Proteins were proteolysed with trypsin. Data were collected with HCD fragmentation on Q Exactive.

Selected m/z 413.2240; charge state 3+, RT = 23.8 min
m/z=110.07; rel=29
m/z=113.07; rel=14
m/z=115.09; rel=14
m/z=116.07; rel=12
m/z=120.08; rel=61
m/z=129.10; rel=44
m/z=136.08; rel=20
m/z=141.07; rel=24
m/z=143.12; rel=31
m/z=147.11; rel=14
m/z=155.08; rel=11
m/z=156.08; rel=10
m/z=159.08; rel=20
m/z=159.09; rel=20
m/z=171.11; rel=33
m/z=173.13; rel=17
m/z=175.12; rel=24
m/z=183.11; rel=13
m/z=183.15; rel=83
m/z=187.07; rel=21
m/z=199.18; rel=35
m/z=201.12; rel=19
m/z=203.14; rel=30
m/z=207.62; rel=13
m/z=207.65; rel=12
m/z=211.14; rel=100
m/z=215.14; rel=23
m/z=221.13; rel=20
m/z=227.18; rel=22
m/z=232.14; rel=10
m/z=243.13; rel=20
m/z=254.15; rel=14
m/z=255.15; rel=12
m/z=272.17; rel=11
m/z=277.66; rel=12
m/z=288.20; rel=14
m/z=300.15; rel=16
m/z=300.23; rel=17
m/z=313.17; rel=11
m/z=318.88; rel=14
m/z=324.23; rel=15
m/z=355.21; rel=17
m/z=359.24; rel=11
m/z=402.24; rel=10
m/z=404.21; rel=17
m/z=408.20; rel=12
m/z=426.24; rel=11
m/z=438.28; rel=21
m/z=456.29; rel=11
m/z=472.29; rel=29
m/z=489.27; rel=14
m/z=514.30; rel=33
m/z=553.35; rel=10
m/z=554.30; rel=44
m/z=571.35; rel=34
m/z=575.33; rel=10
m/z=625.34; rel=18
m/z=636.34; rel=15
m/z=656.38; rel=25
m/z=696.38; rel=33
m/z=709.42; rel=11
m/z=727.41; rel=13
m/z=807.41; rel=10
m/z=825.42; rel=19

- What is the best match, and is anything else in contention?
  ADLLEAAGAAHAK
Probability correct: 0.99
Not ruled out: -

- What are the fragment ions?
  - Imm-H, 110.07
- y1-H2O, 129.10
- y1, 147.11
- a2, 159.08
- b2, 187.07
- y2-NH3, 201.12
- y6 2+, 277.66
- b3, 300.15
- y7 2+, 313.17
- y3, 355.21
- y9-H2O 2+, 404.21
- y4, 426.24
- y6, 554.30
- y7, 625.34
- y8, 696.38
- y9-H2O, 807.41
- y9, 825.42